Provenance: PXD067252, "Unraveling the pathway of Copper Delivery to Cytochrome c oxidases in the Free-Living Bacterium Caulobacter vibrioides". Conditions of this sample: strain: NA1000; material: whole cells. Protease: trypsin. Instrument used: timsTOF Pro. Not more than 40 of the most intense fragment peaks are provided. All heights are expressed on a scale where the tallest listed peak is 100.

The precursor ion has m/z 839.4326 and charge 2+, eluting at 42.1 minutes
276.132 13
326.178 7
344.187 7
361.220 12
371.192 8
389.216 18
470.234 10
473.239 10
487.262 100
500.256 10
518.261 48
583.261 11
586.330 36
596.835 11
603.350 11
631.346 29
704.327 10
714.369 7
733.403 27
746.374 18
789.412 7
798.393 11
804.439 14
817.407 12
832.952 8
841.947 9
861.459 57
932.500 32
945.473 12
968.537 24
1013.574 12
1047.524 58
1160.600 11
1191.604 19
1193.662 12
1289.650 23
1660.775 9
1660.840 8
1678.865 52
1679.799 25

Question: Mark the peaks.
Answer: y4 487.262, y5 +V 586.330, y6 +F 733.403, y7 +A 804.439, y8 +G 861.459, y9 +A 932.500, y10 +D 1047.524, y11 +I 1160.600, y12 +E 1289.650, b3 +FGA 276.132, b4 +L 389.216, b5 +E 518.261, b6 +I 631.346, b7 +D 746.374, b8 +A 817.407, b10 +GA 945.473, b12 +FV 1191.604, y4-NH3 470.234, b5-H2O 500.256, a6 603.350, a8 789.412, int. GALE 371.192

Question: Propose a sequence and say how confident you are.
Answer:
* FGALEIDAGAFVPQSR (confidence 99%)